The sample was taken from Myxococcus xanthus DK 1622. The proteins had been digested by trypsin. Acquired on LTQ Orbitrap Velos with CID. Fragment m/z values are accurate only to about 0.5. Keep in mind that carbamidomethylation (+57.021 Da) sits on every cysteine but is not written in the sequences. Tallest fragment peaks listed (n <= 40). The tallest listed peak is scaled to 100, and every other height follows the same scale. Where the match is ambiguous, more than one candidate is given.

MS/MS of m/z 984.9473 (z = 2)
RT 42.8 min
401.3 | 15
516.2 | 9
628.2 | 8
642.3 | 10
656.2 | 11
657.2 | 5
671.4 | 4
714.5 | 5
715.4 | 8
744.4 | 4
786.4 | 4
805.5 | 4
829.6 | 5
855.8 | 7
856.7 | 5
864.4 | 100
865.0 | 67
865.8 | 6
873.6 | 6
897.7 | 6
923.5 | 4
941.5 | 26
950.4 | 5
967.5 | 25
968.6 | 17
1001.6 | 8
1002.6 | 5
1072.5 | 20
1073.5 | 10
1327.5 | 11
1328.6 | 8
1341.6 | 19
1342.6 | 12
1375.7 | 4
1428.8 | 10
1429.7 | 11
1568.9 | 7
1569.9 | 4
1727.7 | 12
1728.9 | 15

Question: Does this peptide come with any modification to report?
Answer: None.

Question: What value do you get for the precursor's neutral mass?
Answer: That works out to 1967.880 Da: (m/z − 1.00728) × 2.

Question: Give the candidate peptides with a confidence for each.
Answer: IQPSDSPGDAGASAAQDPER
Match confidence: high, 99%

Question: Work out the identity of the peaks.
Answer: y3 (401.3); y4 (516.2); b6 (628.2); y14 2+ (671.4); y6 (715.4); y7 (786.4); y18 2+ (864.4); y8 (873.6); b9 (897.7); b10-H2O (950.4); y10 (1001.6); y10 M+1 (1002.6); y11 (1072.5); y11 M+1 (1073.5); y14 (1341.6); y14 M+1 (1342.6); y15 (1428.8); y15 M+1 (1429.7); b17 (1568.9); b17 M+1 (1569.9); y18 (1727.7); y18 M+1 (1728.9)